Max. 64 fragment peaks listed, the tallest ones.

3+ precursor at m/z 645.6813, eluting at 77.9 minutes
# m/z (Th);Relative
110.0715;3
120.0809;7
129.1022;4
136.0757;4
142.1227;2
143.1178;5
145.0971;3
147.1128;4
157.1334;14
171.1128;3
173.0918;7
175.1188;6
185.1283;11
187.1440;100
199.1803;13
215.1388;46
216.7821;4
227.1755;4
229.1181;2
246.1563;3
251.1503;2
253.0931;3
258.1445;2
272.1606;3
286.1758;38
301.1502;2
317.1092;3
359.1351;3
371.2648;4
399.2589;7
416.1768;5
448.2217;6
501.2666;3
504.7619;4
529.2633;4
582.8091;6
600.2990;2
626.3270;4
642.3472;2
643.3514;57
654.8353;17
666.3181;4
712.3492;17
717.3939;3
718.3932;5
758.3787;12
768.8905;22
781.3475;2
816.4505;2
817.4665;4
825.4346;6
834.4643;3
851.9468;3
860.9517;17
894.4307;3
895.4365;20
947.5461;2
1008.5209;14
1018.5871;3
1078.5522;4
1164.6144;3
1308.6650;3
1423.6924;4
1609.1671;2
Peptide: TIAIIDGSGVIHDPSGLNR 0.99
Precursor mass error: -0.0 ppm
Share of listed intensity explained: 83%
Cleavages seen: 12 of 18
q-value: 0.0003
Source protein: Ribonuclease H (A0A0F7SJW4)
Residues: 1454-1472
Taxon: Phaffia rhodozyma
Observed mass: 1934.022 Da
Residues whose order the peaks leave open: T1-I2, G9-V10, P14-N18
Peak assignments:
110.0715: imm. H
143.1178: int. GL-CO
157.1334: int. IA-CO
171.1128: int. GL
175.1188: y1
185.1283: int. IA
187.1440: a2
199.1803: int. II-CO
215.1388: b2
227.1755: int. II
229.1181: int. ID
251.1503: int. IH
253.0931: int. HD
258.1445: int. SGL
286.1758: b3
301.1502: int. GSGV
317.1092: int. DGSG
371.2648: a4
399.2589: b4
448.2217: y8++
504.7619: y9++
582.8091: y11++
626.3270: y12++
643.3514: y6
654.8353: y13++
712.3492: y14++
758.3787: y7
768.8905: y15++
825.4346: y16++
851.9468: y17-H2O++
860.9517: y17++
895.4365: y8
1008.5209: y9
1164.6144: y11
1308.6650: y13
1423.6924: y14

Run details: The origin of the sample is Phaffia rhodozyma. Conditions of this sample: strain: CBS 6938; material: cells; time: 12 h culture; extract: K-ε-GG ubiquitin remnant peptide enrichment. The protease used was trypsin. The instrument in this experiment was Q Exactive HF-X; ions were fragmented by HCD.